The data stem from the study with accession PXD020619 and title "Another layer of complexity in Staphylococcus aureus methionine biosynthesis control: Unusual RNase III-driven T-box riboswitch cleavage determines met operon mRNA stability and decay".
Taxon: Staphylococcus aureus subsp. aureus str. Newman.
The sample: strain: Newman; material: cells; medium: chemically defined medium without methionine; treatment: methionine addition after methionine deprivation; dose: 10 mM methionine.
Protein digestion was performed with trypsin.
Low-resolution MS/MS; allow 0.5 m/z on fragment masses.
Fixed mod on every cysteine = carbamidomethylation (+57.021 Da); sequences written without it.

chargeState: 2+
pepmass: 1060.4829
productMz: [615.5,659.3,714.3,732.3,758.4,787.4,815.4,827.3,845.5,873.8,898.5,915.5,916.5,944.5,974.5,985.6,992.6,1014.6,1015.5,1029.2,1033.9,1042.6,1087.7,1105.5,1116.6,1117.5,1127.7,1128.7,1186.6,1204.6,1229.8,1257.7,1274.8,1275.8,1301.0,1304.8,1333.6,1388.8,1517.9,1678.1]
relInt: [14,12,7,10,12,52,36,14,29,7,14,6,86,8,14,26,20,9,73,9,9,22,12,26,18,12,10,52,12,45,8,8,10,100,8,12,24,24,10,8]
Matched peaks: 615.5 is y7 | 787.4 is y9 +GD | 916.5 is y10 +E | 1015.5 is y11 +V | 1128.7 is y12 +L | 1275.8 is y13 +F | 1388.8 is y14 +I | 1517.9 is y15 +E | 1678.1 is y16 +C | 732.3 is b6 | 845.5 is b7 +I | 992.6 is b8 +F | 1105.5 is b9 +L | 1204.6 is b10 +V | 1333.6 is b11 +E | 898.5 is y10-H2O | 1257.7 is y13-H2O | 714.3 is b6-H2O | 827.3 is b7-H2O | 974.5 is b8-H2O | 1087.7 is b9-H2O | 1186.6 is b10-H2O
Top candidate: SPEECEIFLVEGDSAGGSTK(+8)
Match probability: 0.90
Alternative assignments: none close
Formula: C82[13C]6H138N20[15N]2O36S
Observed mass: 2118.951 Da
Residues whose order the peaks leave open: S1-E4, G12-D13, S14-K20